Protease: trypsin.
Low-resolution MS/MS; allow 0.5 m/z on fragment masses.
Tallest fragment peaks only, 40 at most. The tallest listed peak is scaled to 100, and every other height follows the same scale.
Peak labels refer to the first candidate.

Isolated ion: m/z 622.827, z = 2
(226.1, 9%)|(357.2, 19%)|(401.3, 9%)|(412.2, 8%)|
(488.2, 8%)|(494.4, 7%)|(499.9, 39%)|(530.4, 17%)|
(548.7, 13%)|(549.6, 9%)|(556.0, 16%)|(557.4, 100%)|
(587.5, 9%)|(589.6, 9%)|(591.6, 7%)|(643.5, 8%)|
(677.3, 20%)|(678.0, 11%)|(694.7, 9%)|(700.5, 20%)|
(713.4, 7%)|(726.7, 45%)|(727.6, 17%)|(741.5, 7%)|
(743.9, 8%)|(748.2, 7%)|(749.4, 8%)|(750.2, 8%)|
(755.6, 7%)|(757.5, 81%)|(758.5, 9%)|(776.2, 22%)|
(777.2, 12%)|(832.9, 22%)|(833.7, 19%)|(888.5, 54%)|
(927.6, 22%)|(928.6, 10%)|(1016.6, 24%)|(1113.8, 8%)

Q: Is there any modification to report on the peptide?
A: No, nothing to report.

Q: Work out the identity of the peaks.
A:
401.3	y3
530.4	y4
643.5	y5
700.5	y6
757.5	y7
888.5	y8
1016.6	y9
1113.8	y10
557.4	y10 2+
357.2	b3
488.2	b4
499.9	y9-H2O 2+
758.5	y7 M+1

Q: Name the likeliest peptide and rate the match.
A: MPQMGGLELIR (prob. 0.99)

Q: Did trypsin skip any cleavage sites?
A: No missed cleavages.

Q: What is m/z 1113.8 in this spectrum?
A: The signal at m/z 1113.8 corresponds to y10, namely the last 10 residues (PQMGGLELIR), charge 1+.